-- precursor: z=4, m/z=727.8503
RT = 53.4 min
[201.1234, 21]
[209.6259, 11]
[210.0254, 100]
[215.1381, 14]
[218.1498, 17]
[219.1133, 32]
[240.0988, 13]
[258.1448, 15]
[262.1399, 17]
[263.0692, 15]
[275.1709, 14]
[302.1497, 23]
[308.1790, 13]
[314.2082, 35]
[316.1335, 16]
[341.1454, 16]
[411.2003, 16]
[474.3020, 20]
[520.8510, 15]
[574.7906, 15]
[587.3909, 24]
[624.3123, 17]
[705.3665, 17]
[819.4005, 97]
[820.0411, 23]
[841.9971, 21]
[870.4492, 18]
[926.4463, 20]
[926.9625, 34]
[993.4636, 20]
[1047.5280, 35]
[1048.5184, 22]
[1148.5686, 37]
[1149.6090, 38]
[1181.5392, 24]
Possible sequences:
1) AFTVQFGSC(cam)KFPENFTGC(cam)QDLAKQK 0.90
Error: +1.3 ppm | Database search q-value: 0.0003 | Protein: Photosystem I reaction center subunit N, chloroplastic (PSAN, P49107) | Residues: 118-142 | Protein's organism: Arabidopsis thaliana | Observed mass: 2907.372 Da
Annotation:
b2	219.1133
y2-17	258.1448
y2	275.1709
b3-18	302.1497
int(PEN)	341.1454
y4	474.3020
y10^2	574.7906
y5	587.3909
y9	1047.5280
y10	1148.5686
y20^2	1181.5392

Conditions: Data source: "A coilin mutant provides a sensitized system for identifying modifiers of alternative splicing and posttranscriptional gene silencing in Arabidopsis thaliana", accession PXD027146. Organism(s): Arabidopsis thaliana. The sample: strain: Col-0; material: seedlings; time: 2 weeks old. The sample was digested using trypsin. Setup: Q Exactive, HCD.